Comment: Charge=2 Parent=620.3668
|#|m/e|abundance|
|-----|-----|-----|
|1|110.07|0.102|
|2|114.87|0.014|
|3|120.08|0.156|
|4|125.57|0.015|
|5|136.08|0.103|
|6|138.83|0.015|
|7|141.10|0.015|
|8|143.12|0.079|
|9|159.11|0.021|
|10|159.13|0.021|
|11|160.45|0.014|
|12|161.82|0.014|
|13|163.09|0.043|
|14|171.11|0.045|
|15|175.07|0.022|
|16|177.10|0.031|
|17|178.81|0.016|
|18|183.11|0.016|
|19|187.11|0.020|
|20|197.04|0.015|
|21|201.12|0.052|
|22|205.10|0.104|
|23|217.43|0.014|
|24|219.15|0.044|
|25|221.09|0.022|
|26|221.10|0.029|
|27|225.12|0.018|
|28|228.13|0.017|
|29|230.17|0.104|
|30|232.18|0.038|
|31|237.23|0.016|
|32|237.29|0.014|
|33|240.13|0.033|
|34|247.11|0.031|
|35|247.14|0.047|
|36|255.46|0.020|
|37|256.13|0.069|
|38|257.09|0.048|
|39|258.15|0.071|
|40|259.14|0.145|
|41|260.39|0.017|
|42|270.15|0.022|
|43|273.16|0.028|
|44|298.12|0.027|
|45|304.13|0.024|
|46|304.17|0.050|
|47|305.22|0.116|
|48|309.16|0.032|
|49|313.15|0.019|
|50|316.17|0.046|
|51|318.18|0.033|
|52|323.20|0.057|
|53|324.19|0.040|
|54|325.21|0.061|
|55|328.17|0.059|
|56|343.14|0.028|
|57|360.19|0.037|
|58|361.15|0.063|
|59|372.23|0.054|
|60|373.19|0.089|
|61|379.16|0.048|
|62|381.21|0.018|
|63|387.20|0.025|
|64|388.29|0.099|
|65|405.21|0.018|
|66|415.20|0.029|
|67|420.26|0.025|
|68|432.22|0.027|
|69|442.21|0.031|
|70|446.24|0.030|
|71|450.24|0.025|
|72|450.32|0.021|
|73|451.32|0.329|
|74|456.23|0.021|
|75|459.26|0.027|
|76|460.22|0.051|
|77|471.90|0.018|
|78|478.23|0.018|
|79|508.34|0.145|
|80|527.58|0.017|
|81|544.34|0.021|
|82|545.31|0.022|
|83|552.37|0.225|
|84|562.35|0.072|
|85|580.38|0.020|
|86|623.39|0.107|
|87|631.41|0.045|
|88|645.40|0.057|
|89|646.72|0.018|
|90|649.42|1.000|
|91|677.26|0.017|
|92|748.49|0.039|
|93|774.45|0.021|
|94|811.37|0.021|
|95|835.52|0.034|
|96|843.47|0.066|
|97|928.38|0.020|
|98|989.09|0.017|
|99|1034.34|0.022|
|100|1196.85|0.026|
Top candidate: FGISSVPTK[TMTpro]
Confidence: very high
Lower-ranked matches: nothing close
Formula: C51[13C]7H95N11[15N]2O16; Theoretical neutral mass: 1238.7195 Da; Precursor error: -0.4 ppm; Share of listed intensity explained: 41%; Bond coverage: 7 of 8; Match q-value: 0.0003; From protein: SAP domain-containing ribonucleoprotein (Sarnp, Q9D1J3)
Matched peaks: y1 at 451.32; y2 at 552.37; y3 at 649.42; y4 at 748.49; y5 at 835.52; b2 at 205.10; b3 at 318.18; b4 at 405.21; y3-H2O at 631.41; b4-H2O at 387.20; a2 at 177.10; int GIS-H2O at 240.13; int GIS at 258.15; F immonium at 120.08; cleaved tag at 305.22

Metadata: Organism(s): Mus musculus. Digestion of the proteins employed trypsin. Mass spectrometer: Orbitrap Fusion.